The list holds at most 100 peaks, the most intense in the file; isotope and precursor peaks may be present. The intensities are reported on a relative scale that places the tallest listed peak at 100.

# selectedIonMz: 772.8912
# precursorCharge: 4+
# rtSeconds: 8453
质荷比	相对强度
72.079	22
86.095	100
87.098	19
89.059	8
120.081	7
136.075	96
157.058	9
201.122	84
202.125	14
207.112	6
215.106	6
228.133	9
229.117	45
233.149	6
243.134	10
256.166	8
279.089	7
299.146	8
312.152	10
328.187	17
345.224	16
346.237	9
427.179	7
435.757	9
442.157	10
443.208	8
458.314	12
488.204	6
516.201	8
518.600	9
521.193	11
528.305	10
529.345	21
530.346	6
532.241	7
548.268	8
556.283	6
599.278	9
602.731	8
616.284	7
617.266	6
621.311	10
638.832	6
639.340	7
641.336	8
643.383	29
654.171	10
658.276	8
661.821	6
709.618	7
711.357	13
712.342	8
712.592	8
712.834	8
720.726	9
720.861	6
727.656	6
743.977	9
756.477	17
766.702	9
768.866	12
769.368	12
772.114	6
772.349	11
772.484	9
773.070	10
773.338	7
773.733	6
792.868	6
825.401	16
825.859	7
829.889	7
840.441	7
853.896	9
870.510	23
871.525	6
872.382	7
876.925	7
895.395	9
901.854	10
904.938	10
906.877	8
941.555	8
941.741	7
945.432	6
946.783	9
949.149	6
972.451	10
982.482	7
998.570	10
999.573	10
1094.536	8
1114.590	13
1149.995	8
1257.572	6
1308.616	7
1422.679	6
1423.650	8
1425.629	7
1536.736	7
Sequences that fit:
- DIVDIAEMVHDAGGLLYYDGANLNALLGR (99%)
Monoisotopic mass: 3087.5335 Da
Intensity explained: 56%
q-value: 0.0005
Protein: glycine dehydrogenase (aminomethyl-transferring) (gcvP, I3R782)
Organism: Haloferax mediterranei
Precursor neutral mass: 3087.536 Da
Peak identities: 345.224 = y3, 458.314 = y4, 529.345 = y5, 643.383 = y6, 756.477 = y7, 870.510 = y8, 435.757 = y8 2+, 941.555 = y9, 998.570 = y10, 638.832 = y12 2+, 229.117 = b2, 328.187 = b3, 443.208 = b4, 1423.650 = b14, 712.342 = b14 2+, 1536.736 = b15, 768.866 = b15 2+, 825.401 = b16 2+, 1422.679 = y13-NH3, 711.357 = y13-H2O 2+, 201.122 = a2, 228.133 = int(NL), 442.157 = int(YYD), 72.079 = imm V, 86.095 = imm L/I, 136.075 = imm Y, 87.098 = imm L/I M+1, 202.125 = a2 M+1, 530.346 = y5 M+1, 639.340 = y12 2+ M+1, 769.368 = b15 2+ M+1, 999.573 = y10 M+1

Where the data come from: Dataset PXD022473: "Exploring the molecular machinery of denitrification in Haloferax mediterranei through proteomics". Sample: Haloferax mediterranei ATCC 33500. Sample conditions: strain: R-4 (ATCC 33500); material: membrane fraction (detergent micelles); genotype: wild type; treatment: anaerobic with 50 mM nitrate (denitrifying); time: 6 days anaerobic incubation; medium: 20% salt water with 0.5% yeast extract; extract: Triton X-100 solubilised membrane proteins; method: reversed-phase peptide LC, positive ESI QTOF, Auto MS/MS. Proteins were digested with trypsin. Ions fragmented via CID.